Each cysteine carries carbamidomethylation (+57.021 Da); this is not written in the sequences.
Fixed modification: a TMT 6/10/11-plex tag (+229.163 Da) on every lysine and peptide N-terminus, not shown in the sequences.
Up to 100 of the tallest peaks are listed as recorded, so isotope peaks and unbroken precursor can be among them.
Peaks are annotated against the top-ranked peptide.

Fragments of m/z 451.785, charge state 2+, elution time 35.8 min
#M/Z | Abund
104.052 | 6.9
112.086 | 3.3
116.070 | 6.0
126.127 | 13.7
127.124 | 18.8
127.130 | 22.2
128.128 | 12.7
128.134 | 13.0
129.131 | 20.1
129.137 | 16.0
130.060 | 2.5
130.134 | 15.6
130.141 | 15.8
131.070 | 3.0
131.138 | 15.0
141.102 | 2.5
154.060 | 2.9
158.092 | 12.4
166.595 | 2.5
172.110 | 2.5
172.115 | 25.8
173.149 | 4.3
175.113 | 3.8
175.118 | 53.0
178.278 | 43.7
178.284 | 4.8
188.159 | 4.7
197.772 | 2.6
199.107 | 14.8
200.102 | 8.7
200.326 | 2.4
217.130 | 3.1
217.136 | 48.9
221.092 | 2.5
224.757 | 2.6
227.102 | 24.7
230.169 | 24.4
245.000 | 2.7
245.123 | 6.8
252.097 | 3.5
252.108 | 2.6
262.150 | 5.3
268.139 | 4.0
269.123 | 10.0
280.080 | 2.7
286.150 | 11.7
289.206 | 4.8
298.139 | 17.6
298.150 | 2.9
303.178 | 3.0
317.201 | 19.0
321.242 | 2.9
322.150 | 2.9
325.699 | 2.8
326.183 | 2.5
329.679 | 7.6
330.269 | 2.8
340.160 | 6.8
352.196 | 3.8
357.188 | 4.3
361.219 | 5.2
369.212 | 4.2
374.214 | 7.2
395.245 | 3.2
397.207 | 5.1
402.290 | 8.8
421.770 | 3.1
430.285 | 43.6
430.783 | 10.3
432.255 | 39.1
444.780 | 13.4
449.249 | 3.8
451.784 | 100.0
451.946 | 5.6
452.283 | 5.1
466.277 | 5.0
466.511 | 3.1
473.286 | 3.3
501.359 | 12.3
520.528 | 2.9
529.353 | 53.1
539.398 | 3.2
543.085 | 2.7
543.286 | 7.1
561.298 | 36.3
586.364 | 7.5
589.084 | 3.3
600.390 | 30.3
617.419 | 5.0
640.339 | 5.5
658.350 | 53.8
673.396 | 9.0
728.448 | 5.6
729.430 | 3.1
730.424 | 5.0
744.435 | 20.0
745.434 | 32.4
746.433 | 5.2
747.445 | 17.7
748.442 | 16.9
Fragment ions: parent^2 at 451.784; y1 at 175.118; b2 at 430.285; b4 at 600.390; whole tag at 230.169; tag reporter at 127.130; tag reporter at 129.131; b1 at 317.201; tag reporter at 127.124; tag reporter at 129.137; tag reporter at 130.141; tag reporter at 130.134; tag reporter at 131.138; tag reporter at 126.127; tag reporter at 128.134; tag reporter at 128.128; y1-17 at 158.092; y3-17 at 286.150; a2 at 402.290; y6 at 586.364; b6 at 728.448; parent^2+i at 452.283; a1 at 289.206; y5 at 473.286; Imm-R-17 at 112.086; y3 at 303.178
Top hit: SLLGAGR
Estimated confidence: 70%
Not ruled out: nothing close
Measured neutral mass: 901.555 Da

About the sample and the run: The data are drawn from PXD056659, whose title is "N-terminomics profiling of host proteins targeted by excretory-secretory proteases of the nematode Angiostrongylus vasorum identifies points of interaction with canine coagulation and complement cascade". Species listed for the study: Canis lupus familiaris and Angiostrongylus vasorum. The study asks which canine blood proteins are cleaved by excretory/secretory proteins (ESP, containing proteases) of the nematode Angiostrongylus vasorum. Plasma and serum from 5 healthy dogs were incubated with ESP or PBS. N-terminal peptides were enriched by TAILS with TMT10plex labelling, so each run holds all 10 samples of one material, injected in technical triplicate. Conditions of this sample: material: serum; health: healthy; tmt channels: Angiostrongylus vasorum ESP-treated and PBS control, 5 dogs each; extract: post-polymer N-terminal peptides (TAILS). The protein sample was treated with trypsin for digestion. For these measurements the instrument was Orbitrap Fusion Lumos and fragmentation was done by HCD.